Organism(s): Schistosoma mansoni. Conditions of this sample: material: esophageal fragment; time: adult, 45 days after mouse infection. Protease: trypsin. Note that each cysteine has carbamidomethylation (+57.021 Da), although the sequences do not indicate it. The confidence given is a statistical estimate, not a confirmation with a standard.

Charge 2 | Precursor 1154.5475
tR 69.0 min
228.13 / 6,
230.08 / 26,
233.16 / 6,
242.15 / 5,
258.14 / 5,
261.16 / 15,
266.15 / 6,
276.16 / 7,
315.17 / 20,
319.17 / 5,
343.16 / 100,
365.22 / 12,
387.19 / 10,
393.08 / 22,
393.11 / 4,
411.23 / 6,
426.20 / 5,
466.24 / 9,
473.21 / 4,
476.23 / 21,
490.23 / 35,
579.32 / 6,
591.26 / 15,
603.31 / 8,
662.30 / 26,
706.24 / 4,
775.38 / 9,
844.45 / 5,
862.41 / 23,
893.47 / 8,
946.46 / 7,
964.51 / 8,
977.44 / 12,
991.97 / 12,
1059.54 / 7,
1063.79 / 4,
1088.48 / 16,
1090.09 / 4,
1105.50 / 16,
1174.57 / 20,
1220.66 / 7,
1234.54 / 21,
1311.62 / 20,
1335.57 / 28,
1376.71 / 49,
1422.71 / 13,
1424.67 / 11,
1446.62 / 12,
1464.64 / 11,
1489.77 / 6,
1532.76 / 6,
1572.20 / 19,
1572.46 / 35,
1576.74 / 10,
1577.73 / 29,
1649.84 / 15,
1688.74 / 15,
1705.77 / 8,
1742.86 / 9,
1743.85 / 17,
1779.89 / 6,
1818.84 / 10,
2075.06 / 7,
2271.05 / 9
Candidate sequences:
- NDLFLQLQ[+0.9840]TEQDSLADAEEK 99%
Modified residues: deamidation on Q8
Error: +2.2 ppm
Backbone bonds with an ion: 16 of 19
Residues the ladder does not order: N1-D2, A17-E18, E19-K20
Fragment matches:
228.13 / 6 (?),
230.08 / 26 (b2+),
233.16 / 6 (int. LF-CO),
242.15 / 5 (int. LQ),
258.14 / 5 (y2-H2O+),
261.16 / 15 (int. LF),
266.15 / 6 (?),
276.16 / 7 (y2+),
315.17 / 20 (a3+),
319.17 / 5 (?),
343.16 / 100 (b3+),
365.22 / 12 (?),
387.19 / 10 (y3-H2O+),
393.08 / 22 (?),
393.11 / 4 (?),
411.23 / 6 (?),
426.20 / 5 (?),
466.24 / 9 (?),
473.21 / 4 (b4-NH3+),
476.23 / 21 (y4+),
490.23 / 35 (b4+),
579.32 / 6 (?),
591.26 / 15 (y5+),
603.31 / 8 (b5+),
662.30 / 26 (y6+),
706.24 / 4 (?),
775.38 / 9 (y7+),
844.45 / 5 (b7+),
862.41 / 23 (y8+),
893.47 / 8 (?),
946.46 / 7 (?),
964.51 / 8 (?),
977.44 / 12 (y9+),
991.97 / 12 (?),
1059.54 / 7 (?),
1063.79 / 4 (?),
1088.48 / 16 (y10-NH3+),
1090.09 / 4 (?),
1105.50 / 16 (y10+),
1174.57 / 20 (?),
1220.66 / 7 (?),
1234.54 / 21 (y11+),
1311.62 / 20 (?),
1335.57 / 28 (y12+),
1376.71 / 49 (?),
1422.71 / 13 (?),
1424.67 / 11 (?),
1446.62 / 12 (y13-H2O+),
1464.64 / 11 (y13+),
1489.77 / 6 (?),
1532.76 / 6 (?),
1572.20 / 19 (?),
1572.46 / 35 (?),
1576.74 / 10 (?),
1577.73 / 29 (y14+),
1649.84 / 15 (?),
1688.74 / 15 (y15-NH3+),
1705.77 / 8 (y15+),
1742.86 / 9 (?),
1743.85 / 17 (?),
1779.89 / 6 (?),
1818.84 / 10 (y16+),
2075.06 / 7 (?),
2271.05 / 9 (?)